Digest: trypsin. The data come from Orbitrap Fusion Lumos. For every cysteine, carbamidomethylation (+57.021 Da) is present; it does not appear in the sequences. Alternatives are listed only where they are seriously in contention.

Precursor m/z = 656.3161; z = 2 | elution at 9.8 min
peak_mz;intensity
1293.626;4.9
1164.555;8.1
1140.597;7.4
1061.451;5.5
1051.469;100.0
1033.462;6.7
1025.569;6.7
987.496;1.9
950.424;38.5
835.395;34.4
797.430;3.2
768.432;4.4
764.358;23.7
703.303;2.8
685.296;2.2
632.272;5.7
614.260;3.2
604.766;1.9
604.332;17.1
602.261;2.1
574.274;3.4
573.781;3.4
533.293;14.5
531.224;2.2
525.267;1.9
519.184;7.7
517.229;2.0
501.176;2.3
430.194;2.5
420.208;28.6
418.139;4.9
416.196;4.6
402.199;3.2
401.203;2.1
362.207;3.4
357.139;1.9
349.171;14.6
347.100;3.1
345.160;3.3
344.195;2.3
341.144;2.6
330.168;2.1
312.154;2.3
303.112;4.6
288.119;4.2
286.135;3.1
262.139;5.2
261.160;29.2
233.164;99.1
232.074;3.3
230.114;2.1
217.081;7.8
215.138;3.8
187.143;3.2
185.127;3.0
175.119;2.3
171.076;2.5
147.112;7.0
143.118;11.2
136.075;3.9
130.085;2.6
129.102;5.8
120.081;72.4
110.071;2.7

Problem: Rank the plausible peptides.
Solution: FLTDACALASDK, probability 99%

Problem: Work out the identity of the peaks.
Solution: {"147.112": "y1", "262.139": "y2", "349.171": "y3", "420.208": "y4", "533.293": "y5", "604.332": "y6", "764.358": "y7", "835.395": "y8", "950.424": "y9", "1051.469": "y10", "1164.555": "y11", "261.160": "b2", "362.207": "b3", "129.102": "y1-H2O", "130.085": "y1-NH3", "402.199": "y4-H2O", "1033.462": "y10-H2O", "517.229": "y10-H2O++", "344.195": "b3-H2O", "233.164": "a2", "185.127": "internal AL", "187.143": "internal LT-CO", "215.138": "internal LT", "217.081": "internal TD", "232.074": "internal AC", "288.119": "internal TDA", "303.112": "internal ACA", "312.154": "internal LTD-H2O", "330.168": "internal LTD", "345.160": "internal CAL", "347.100": "internal DAC", "401.203": "internal LTDA", "416.196": "internal ACAL", "418.139": "internal DACA", "120.081": "F immonium"}

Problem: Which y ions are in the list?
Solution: y1, y2, y3, y4, y5, y6, y7, y8, y9, y10 and y11.

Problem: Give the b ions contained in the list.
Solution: b2 and b3.